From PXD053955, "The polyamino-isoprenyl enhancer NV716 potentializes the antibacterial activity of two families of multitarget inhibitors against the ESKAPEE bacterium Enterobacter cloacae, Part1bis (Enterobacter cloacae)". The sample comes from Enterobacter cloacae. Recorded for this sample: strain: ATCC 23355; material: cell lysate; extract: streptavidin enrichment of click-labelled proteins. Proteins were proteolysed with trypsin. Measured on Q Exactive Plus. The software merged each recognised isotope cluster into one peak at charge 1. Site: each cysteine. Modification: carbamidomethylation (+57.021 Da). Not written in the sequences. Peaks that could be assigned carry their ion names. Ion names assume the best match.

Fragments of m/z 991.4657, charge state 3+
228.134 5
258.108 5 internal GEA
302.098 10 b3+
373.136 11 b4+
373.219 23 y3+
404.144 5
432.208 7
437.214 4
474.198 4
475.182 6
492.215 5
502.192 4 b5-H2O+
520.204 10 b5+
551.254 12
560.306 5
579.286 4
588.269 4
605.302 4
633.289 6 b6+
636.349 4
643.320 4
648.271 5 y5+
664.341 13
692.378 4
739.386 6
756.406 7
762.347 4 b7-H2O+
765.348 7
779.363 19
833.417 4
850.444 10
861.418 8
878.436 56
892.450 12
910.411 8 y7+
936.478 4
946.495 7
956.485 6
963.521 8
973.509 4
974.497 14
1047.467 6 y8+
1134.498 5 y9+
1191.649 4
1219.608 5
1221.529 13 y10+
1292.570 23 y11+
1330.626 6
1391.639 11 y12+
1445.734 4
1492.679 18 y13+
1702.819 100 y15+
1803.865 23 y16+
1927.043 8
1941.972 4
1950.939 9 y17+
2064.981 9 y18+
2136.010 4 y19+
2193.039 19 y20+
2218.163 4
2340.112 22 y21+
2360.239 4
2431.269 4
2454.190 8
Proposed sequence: DGEAFLFGANFTPLTVASSHYVCDPTR
Confidence in the match: near certain
Next best: none close
Theoretical neutral mass: 2971.3811 Da
Mass error: -1.9 ppm
Bond coverage: 19 of 26
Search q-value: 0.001